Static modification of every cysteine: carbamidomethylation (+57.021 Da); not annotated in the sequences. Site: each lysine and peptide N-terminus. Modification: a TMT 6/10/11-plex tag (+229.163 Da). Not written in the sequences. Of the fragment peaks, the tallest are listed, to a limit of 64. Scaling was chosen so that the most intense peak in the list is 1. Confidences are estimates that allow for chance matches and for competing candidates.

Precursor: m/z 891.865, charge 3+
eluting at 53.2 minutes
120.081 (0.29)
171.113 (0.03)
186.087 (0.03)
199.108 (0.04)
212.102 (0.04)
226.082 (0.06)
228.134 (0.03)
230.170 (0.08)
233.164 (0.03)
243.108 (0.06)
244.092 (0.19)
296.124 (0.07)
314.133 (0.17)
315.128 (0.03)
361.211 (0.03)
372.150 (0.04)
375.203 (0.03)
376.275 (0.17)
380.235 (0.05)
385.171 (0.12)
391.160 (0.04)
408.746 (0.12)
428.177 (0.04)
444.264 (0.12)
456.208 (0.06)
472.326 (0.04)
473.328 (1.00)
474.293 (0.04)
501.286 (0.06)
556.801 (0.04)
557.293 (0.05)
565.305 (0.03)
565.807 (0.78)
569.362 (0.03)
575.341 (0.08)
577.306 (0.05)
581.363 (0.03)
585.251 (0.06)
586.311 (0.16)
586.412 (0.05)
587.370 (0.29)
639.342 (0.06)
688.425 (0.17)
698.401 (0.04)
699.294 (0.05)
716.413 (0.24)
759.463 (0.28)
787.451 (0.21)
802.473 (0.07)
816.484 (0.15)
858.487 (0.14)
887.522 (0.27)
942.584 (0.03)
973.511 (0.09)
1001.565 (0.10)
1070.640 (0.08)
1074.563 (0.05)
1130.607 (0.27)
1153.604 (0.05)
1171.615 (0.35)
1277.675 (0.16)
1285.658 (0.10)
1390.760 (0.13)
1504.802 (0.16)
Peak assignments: {"y1": 376.28, "y2": 473.33, "y3": 586.41, "y8^2+": 581.36, "y12^2+": 802.47, "b7": 942.58, "b8": 1070.64, "y6-H2O^2+": 474.29, "imm(F)": 120.08, "intact tag": 230.17}
Peptide call: ISNVSIVQPPTFPVEHILPK
Confidence: 0.90
Intensity explained: 23%
Bond coverage: 6 of 19
Precursor neutral mass: 2672.573 Da
Residues whose order the peaks leave open: I1-V7, P9-F12, P13-I17
Likely co-fragmented peptide: MLTLAGANEFLNPTDAAENPK, 3+, precursor 892.48. Ions: b3 575.34, y3 587.37, b4 688.43, y4 716.41, b5 759.46, y5 787.45, b6 816.48, y6 858.49, b7 887.52, y7 973.51, b8 1001.57, y8 1074.56, b9 1130.61, y9 1171.62, b10 1277.68, y10 1285.66, b11 1390.76, b12 1504.80

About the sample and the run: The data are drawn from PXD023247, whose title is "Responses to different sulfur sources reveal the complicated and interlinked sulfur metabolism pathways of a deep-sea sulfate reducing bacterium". This sample is of Oceanidesulfovibrio marinus origin. Conditions of this sample: run type: fraction series; strain: CS1; material: cells. The digest was prepared with trypsin. The measurements used Q Exactive Plus as the mass spectrometer and HCD for fragmentation.